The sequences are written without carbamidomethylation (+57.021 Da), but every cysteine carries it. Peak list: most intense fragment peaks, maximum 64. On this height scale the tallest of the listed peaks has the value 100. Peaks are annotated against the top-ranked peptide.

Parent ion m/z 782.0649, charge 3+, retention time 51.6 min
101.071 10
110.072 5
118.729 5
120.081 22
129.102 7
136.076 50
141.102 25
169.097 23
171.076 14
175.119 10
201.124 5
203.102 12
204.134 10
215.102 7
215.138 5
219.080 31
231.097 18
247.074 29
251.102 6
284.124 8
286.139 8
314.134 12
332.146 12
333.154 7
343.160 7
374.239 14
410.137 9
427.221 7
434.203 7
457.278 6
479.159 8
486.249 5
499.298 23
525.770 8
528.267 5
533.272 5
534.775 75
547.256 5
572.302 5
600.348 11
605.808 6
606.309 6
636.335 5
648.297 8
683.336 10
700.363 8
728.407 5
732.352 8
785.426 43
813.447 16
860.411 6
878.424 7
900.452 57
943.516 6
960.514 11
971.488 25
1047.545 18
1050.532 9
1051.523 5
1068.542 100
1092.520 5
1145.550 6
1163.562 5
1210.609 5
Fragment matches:
101.071	Q immonium
120.081	F immonium
141.102	internal-PA-28
169.097	internal-PA
175.119	y1
203.102	a2
215.102	internal-VD
215.138	internal-TI
231.097	b2
284.124	internal-PAN[Deamidated]
286.139	internal-VDA
314.134	b3-18
332.146	b3
333.154	internal-GFQ
343.160	internal-QVD
427.221	b4-18
434.203	internal-TGFQ
486.249	y9(2+)
499.298	y4
525.770	y10-18(2+)
528.267	b5-18
534.775	y10(2+)
600.348	y5
728.407	y6
732.352	b7-18
785.426	y7
860.411	b8-18
878.424	b8
900.452	y8
971.488	y9
1050.532	y10-18
1051.523	y10-17
1068.542	y10
1092.520	b10
1145.550	b11-18
1163.562	b11
Peptide: TETITGFQVDAIPAN[Deamidated]GQTPVQR - 99%
Mods: deamidation on N15; Elemental formula: C101H162N28O36; Error: +0.9 ppm; Cleavages seen: 13 of 21; Organism: Mus musculus; Observed mass: 2343.173 Da

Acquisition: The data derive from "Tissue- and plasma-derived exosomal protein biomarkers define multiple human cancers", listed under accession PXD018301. Species listed for the study: Homo sapiens and Mus musculus. The study profiles the proteome of exosomes and exomeres from cancer cell lines, tissue explants, plasma and other bodily fluids to find pan-exosome markers and cancer-specific exosomal protein biomarkers. Conditions of this sample: strain: 4T1 (breast cancer cell line); material: exosomes from cell culture supernatant; extract: sequential ultracentrifugation, tryptic digest. Cleavage enzyme: trypsin. The fragmentation method was HCD.